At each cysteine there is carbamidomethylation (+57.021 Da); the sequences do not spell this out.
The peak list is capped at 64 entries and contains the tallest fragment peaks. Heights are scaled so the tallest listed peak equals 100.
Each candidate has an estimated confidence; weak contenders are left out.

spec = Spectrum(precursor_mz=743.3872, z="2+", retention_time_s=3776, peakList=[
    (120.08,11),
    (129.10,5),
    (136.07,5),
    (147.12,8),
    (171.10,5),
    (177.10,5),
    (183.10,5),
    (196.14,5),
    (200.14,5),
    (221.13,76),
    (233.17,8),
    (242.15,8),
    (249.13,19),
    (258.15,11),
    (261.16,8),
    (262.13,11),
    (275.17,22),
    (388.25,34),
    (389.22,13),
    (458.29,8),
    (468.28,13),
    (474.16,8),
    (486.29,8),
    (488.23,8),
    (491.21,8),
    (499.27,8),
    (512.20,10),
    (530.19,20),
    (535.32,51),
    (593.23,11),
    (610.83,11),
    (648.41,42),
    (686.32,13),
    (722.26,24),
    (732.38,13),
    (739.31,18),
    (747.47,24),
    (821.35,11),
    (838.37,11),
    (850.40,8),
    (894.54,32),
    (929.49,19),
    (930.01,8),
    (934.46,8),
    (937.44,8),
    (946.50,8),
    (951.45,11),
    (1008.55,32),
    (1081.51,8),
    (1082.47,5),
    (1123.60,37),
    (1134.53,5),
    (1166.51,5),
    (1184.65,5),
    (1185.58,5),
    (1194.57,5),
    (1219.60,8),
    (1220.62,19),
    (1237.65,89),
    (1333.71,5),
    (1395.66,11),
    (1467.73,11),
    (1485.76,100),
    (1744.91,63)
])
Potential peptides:
1) TFNDNFVLFLQK (confidence 99%)
Modifications: none
Monoisotopic mass: 1484.7664 Da
Precursor error: -4.4 ppm
Share of listed intensity explained: 62%
Backbone bonds with an ion: 8 of 11
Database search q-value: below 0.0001
Neutral mass: 1484.760 Da
Interpreted peaks:
275.17: y2+
388.25: y3+
535.32: y4+
648.41: y5+
747.47: y6+
894.54: y7+
1123.60: y9+
1237.65: y10+
249.13: b2+
739.31: b6+
838.37: b7+
951.45: b8+
1220.62: y10-NH3+
610.83: y10-NH3++
722.26: b6-NH3+
821.35: b7-NH3+
1081.51: b9-NH3+
1194.57: b10-NH3+
221.13: a2+
1485.76: precursor+
242.15: int. LQ
261.16: int. LF
389.22: int. FLQ
120.08: imm(F)

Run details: Peptides were produced with trypsin as the protease.